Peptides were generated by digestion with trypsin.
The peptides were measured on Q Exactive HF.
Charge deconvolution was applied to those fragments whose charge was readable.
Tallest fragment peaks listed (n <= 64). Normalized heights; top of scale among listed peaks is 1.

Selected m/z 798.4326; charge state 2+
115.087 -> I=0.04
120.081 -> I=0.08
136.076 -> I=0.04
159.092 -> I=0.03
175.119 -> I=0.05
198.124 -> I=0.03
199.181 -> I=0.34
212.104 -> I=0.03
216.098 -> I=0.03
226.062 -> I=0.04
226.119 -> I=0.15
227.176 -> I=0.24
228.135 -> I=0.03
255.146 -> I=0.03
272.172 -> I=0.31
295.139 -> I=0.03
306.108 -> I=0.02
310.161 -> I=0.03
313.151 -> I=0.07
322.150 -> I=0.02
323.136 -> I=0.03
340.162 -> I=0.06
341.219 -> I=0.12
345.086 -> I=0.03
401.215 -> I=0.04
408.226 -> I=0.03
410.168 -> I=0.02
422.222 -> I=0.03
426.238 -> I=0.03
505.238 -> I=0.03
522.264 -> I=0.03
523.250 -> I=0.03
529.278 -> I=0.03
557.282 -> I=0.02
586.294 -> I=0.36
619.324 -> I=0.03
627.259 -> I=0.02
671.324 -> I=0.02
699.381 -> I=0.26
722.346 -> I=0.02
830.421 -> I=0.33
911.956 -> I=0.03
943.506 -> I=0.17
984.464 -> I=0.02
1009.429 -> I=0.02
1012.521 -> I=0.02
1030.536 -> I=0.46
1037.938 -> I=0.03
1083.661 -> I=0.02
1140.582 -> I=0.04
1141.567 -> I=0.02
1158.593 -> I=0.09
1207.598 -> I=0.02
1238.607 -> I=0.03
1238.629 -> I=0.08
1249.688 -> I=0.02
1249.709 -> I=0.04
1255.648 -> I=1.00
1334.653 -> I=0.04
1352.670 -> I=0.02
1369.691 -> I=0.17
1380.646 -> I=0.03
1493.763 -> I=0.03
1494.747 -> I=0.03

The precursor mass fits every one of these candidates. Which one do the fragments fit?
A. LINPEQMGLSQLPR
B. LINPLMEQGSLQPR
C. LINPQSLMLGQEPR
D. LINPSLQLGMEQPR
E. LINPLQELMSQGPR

Select C (LINPQSLMLGQEPR).

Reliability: very high, 99%
Fragment assignments: y11 (1255.648), y9 (1030.536), y5 (586.294), a2 (199.181), y7 (830.421), y2 (272.172), y6 (699.381), b2 (227.176), y8 (943.506), y12 (1369.691), int PQ (226.119), b3 (341.219), y10 (1158.593), y11-NH3 (1238.629), int PQS (313.151), int NPQ (340.162), y1 (175.119), y3 (401.215), y10-H2O (1140.582), int IN (228.135), y4 (529.278), int PQSL (426.238), int PQ-CO (198.124), y11-H2O²⁺ (619.324), int NP (212.104), int QS (216.098), y2-NH3 (255.146), int PQS-H2O (295.139), y10-NH3 (1141.567), y12-NH3 (1352.670), y9-H2O (1012.521)